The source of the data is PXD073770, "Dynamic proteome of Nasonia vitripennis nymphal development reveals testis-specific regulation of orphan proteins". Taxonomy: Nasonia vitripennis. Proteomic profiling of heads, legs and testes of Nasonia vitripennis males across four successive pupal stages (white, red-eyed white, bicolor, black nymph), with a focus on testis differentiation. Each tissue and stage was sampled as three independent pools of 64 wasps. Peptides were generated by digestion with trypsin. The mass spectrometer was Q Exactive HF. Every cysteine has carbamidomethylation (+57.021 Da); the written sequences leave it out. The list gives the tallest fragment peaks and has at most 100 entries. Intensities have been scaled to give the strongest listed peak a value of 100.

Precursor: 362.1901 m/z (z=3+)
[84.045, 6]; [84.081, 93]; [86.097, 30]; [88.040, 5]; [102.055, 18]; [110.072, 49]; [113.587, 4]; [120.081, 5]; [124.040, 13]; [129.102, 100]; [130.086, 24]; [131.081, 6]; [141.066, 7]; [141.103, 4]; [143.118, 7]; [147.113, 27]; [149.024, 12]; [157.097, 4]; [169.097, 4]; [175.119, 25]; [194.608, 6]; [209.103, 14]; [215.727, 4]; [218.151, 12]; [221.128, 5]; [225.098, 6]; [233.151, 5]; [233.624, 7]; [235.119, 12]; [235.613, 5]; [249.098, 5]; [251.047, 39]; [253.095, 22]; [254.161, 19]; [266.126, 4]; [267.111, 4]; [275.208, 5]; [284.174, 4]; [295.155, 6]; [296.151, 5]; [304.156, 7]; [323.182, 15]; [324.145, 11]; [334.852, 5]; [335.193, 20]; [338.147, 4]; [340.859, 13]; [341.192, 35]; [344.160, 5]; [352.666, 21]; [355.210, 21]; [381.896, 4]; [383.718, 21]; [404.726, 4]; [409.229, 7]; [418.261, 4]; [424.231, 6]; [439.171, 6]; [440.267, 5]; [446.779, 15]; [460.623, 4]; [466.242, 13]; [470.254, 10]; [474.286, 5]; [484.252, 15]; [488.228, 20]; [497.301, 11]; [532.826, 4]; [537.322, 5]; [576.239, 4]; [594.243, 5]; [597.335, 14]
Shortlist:
#1 RPSM(ox)IEHAK | 0.99
Mods: oxidation on M4
Chemical formula: C45H77N15O14S
Calculated mass: 1083.5495 Da
Share of listed intensity explained: 56%
Backbone bonds with an ion: 7 of 8
From protein: Trehalose-6-phosphate synthase (100120006, A0A7M7IZH9)
Precursor neutral mass: 1083.548 Da
Marked peaks:
129.102 → y1-H2O
84.081 → immonium K-NH3
110.072 → immonium H
341.192 → b3
86.097 → immonium L/I
147.113 → y1
130.086 → y1-NH3
355.210 → y3
488.228 → b4
254.161 → b2
102.055 → immonium E
323.182 → b3-H2O
484.252 → y4
597.335 → y5
340.859 → p-CH4SO+++
466.242 → y4-H2O
218.151 → y2
233.624 → y4-H2O++
424.231 → b4-CH4SO
84.045 → immonium E-H2O
235.613 → b4-H2O++
338.147 → int. EHA